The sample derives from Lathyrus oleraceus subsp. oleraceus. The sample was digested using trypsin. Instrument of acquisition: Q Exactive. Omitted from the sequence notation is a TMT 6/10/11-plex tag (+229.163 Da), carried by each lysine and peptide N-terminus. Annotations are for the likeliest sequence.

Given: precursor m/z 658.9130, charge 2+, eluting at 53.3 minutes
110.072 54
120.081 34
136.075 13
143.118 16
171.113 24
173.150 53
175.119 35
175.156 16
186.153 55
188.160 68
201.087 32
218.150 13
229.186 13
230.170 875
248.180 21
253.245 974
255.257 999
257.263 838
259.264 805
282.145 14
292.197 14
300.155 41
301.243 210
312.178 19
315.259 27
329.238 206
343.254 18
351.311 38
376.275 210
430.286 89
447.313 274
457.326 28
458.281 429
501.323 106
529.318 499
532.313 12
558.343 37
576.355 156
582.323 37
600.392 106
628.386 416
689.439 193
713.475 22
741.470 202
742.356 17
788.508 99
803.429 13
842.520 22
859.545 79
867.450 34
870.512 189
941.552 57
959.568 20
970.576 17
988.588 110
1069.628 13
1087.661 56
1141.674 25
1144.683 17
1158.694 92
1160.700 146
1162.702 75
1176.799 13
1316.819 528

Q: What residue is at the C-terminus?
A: That is lysine (K).

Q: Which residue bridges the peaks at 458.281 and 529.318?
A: The separation is 71.037, consistent with alanine (A) at residue mass 71.037.

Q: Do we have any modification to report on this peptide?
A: Negative.

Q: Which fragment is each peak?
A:
y1 +K 376.275
y2 +A 447.313
y3 +E 576.355
y4 +L 689.439
y5 +V 788.508
y6 +A 859.545
y7 +E 988.588
b1 +V 329.238
b2 +E 458.281
b3 +A 529.318
b4 +V 628.386
b5 +L 741.470
b6 +E 870.512
b7 +A 941.552
y3-H2O 558.343
y6-NH3 842.520
y7-H2O 970.576
a1 301.243
a2 430.286
a3 501.323
a4 600.392
a5 713.475
p 1316.819
internal EAV-H2O 282.145
internal EAV 300.155
whole tag 230.170

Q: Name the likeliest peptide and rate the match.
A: VEAVLEAK
Match confidence: 99%

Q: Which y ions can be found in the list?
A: y1, y2, y3, y4, y5, y6 and y7.